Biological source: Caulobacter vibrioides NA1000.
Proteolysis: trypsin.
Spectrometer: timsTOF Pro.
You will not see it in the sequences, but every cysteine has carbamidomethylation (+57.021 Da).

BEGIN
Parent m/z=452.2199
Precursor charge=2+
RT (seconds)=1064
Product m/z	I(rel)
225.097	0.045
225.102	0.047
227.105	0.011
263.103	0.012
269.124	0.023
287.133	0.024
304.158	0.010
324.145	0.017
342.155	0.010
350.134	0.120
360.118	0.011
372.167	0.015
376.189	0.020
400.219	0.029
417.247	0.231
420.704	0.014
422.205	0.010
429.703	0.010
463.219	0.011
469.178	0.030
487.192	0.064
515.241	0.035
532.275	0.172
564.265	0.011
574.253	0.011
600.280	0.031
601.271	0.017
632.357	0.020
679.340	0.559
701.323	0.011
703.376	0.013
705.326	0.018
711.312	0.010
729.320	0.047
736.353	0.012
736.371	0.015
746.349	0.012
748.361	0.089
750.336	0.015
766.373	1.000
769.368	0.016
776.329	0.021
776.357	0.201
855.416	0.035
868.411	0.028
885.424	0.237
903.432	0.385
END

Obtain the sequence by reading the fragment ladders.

At charge 2+, a precursor m/z of 452.2199 gives a neutral mass of 902.425 Da.

In the y series, reading runs from the C-terminus and begins at water plus a proton (19.018):
y2 304.158: +285.140 = possibly E + R, or V + W
y3 417.247: +113.089 = L/I
y4 532.275: +115.028 = D
y5 679.340: +147.065 = F
y6 766.373: +87.033 = S
From the final y ion to the whole peptide (MH+): 137.06 = H

b ladder from the N-terminus, baseline proton = 1.007:
b2 225.097: +224.090 = possibly H + S
b3 372.167: +147.070 = F
b4 487.192: +115.025 = D
b5 600.280: +113.088 = L/I
b6 729.320: +129.040 = E
How far from the last b ion to MH+ minus water? 156.10 = R

Calculated mass 902.425 Da; matched peptide HSFDLER. Caveat: nothing in these steps tells L from I.

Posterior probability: 99%
Peaks accounted for:
m/z 304.16: y2
m/z 417.25: y3
m/z 532.28: y4
m/z 679.34: y5
m/z 766.37: y6
m/z 225.10: b2
m/z 372.17: b3
m/z 487.19: b4
m/z 600.28: b5
m/z 729.32: b6
m/z 287.13: y2-NH3
m/z 400.22: y3-NH3
m/z 515.24: y4-NH3
m/z 748.36: y6-H2O
m/z 469.18: b4-H2O
m/z 711.31: b6-H2O
m/z 701.32: a6
m/z 903.43: parent
m/z 263.10: internal FD
m/z 350.13: internal SFD
m/z 376.19: internal FDL
m/z 463.22: internal SFDL